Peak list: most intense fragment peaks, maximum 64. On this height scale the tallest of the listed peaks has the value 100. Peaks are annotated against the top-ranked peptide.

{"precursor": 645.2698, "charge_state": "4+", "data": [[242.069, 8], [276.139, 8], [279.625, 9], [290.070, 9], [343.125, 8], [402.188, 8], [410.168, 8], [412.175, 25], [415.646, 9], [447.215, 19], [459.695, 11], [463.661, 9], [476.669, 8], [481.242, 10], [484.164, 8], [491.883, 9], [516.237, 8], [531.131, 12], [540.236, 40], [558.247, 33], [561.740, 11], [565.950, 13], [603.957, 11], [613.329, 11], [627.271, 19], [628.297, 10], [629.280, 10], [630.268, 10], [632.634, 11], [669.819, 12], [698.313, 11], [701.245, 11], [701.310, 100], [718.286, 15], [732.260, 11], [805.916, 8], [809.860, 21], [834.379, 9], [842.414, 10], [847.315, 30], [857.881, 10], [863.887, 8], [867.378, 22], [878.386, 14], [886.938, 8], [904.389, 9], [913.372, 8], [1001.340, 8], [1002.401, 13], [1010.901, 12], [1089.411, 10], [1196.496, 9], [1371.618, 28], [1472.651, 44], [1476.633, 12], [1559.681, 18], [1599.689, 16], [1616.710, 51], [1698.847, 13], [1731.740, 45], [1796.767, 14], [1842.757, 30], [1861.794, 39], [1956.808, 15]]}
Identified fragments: 701.310 = y12^2, 1472.651 = y13, 1559.681 = y14, 1616.710 = y15, 1731.740 = y16, 1010.901 = y18^2, 558.247 = b6, 718.286 = b7, 847.315 = b8, 1599.689 = y15-NH3, 1796.767 = y17-CH4SO, 1842.757 = y17-H2O, 1956.808 = y18-CH4SO, 1002.401 = y18-NH3^2, 412.175 = b5-H2O, 540.236 = b6-H2O, 701.245 = b7-NH3
Candidate peptides:
1. PSGTSQC[+57.0215]EDGSAGGFQHLDM[+15.9949]HSEK (85%)
2. other (15%)
Monoisotopic mass: 2577.0496 Da
Mass error: +0.2 ppm
Share of listed intensity explained: 48%
Cleavages seen: 7 of 23
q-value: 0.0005
Measured neutral mass: 2577.050 Da

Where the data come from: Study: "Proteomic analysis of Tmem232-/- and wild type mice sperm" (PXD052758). Biological source: Mus musculus. Recorded for this sample: material: sperm from caudal epididymis; time: 8 weeks old; multiplexed genotypes: Tmem232 knockout and wild type. The digestion used trypsin. Mass spectrometer: timsTOF Pro. Where isotope peaks gave a fragment's charge, it was converted to its singly charged m/z.